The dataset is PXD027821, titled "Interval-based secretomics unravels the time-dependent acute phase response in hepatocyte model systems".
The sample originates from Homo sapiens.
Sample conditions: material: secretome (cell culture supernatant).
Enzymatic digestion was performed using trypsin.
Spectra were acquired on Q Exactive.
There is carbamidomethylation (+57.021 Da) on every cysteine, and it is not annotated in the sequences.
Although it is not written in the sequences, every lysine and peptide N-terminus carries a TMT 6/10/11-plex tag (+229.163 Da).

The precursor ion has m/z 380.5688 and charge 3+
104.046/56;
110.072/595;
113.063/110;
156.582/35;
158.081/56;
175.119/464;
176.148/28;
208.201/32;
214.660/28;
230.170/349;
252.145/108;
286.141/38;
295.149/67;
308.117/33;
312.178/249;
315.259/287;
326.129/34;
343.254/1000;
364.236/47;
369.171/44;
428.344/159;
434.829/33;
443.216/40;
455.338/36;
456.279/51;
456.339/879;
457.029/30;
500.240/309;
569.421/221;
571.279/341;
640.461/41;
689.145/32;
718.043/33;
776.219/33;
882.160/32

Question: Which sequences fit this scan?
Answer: LLLAGMHR [99%]

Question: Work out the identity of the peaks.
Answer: 110.072 is immonium H, 175.119 is y1, 230.170 is whole tag, 286.141 is y5++, 295.149 is y2-NH3, 312.178 is y2, 315.259 is a1, 326.129 is int GMH, 343.254 is b1, 428.344 is a2, 443.216 is y3, 456.339 is b2, 500.240 is y4, 569.421 is b3, 571.279 is y5, 640.461 is b4